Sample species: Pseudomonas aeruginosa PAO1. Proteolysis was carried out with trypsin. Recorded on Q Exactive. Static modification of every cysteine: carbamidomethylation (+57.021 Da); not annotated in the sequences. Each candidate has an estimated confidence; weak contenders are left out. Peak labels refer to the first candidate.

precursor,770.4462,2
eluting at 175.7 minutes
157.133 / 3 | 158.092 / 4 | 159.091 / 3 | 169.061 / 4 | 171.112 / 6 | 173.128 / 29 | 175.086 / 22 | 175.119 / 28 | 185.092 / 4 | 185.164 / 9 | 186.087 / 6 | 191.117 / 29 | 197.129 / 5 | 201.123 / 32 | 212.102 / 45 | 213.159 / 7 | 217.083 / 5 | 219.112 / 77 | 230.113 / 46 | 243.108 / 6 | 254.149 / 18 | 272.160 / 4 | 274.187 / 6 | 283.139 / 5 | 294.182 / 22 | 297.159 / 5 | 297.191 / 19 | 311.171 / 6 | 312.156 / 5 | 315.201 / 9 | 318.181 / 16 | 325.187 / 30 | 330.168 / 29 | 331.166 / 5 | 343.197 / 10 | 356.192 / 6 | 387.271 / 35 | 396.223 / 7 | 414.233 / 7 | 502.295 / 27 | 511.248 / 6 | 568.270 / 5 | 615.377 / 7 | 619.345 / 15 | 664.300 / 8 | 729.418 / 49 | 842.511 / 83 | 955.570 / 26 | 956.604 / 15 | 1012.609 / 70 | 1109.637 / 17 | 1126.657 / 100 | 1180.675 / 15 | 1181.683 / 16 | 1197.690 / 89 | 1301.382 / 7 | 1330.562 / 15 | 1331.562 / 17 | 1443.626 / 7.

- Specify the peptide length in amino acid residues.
  15 residues long.

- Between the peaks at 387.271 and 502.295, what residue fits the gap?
  A gap of 115.024 fits aspartate (D), residue mass 115.027.

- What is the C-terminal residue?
  R, that is, arginine.

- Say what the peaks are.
  175.12 y1 +R
274.19 y2 +V
387.27 y3 +L
502.30 y4 +D
615.38 y5 +I
729.42 y6 +N
842.51 y7 +L
1012.61 y9 +GL
1126.66 y10 +N
1197.69 y11 +A
230.11 b3 +AAS
343.20 b4 +L
414.23 b5 +A
158.09 y1-NH3
1109.64 y10-NH3
1180.68 y11-NH3
212.10 b3-H2O
325.19 b4-H2O
396.22 b5-H2O
511.25 b6-NH3
568.27 b7-NH3
315.20 a4
171.11 internal GL
173.13 internal SL-CO
185.16 internal LV-CO
186.09 internal AN
201.12 internal SL
213.16 internal LV
243.11 internal ANG
254.15 internal ASL-H2O
272.16 internal ASL
356.19 internal LANG
1181.68 y11-NH3 13C

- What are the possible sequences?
  #1 AASLANGLLNIDLVR: very high

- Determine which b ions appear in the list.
  b3, b4 and b5.

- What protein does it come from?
  Heat-shock protein IbpA (ibpA, Q9HZ98), residues 112 to 126.

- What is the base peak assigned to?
  m/z 1126.657 represents y10, namely the last 10 residues (NGLLNIDLVR), charge 1+.

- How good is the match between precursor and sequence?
  Calculated m/z 770.4463 implies an error of -0.1 ppm.